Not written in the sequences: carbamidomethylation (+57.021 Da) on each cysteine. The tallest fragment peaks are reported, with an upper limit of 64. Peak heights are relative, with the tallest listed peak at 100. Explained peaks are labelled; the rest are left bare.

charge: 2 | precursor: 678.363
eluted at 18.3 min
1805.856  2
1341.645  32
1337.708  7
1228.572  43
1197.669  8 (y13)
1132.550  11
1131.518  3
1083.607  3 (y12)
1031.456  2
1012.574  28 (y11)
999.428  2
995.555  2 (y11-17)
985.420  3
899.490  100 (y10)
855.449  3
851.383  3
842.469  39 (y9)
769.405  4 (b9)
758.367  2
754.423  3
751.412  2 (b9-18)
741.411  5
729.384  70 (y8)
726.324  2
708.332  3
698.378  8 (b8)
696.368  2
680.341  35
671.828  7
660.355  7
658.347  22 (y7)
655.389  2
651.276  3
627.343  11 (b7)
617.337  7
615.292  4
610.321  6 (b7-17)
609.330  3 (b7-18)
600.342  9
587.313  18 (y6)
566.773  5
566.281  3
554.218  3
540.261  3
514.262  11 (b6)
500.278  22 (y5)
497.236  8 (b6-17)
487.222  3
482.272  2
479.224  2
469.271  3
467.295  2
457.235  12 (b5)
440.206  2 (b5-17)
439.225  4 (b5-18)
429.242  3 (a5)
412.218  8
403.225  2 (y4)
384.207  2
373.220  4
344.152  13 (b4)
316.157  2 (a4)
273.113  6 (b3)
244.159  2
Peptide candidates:
#1 SANALGIAASPAQGK, probability 99%
Bond coverage: 10 of 14 | Stretches of unproven order: S1-A2, A12-K15

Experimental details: Organism of origin: Periconia digitata. Experimental condition: strain: Y3 (CNCM I-4278); material: mycelium. The digestion used trypsin. MS used: timsTOF Pro.